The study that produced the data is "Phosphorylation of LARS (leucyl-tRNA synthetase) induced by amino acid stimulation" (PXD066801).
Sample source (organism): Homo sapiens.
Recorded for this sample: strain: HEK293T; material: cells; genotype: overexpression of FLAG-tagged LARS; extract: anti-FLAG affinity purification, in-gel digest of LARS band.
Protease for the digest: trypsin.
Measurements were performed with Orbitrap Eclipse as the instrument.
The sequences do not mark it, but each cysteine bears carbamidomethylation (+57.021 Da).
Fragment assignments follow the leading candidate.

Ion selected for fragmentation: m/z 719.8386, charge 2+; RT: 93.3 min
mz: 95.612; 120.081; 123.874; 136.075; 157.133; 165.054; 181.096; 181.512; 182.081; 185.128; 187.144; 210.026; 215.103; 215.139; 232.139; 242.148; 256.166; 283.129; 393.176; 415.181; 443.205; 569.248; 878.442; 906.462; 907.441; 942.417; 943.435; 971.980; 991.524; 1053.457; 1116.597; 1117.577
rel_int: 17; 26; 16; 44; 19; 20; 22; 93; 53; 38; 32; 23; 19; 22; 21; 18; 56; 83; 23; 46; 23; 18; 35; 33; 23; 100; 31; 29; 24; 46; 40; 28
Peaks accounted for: y1 +Y (182.081), y2 +T (283.129), y6 (569.248), b2 +VD (215.103), b4 +VE (443.205), y4-18 (393.176), int. DVEA (415.181), immonium Y (136.075)
Hits: {"VDVEALENSAGATY": "very likely"}
Modified residues: none
Formula: C61H95N15O25
Calculated mass: 1437.6624 Da
Cleavages seen: 5 of 13
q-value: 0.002
From protein: Signal recognition particle subunit SRP72 (SRP72, O76094)
Taxon: Homo sapiens
Observed mass: 1437.663 Da
Order not shown by the fragments: V1-D2, V3-E4, A5-N8, S9-A12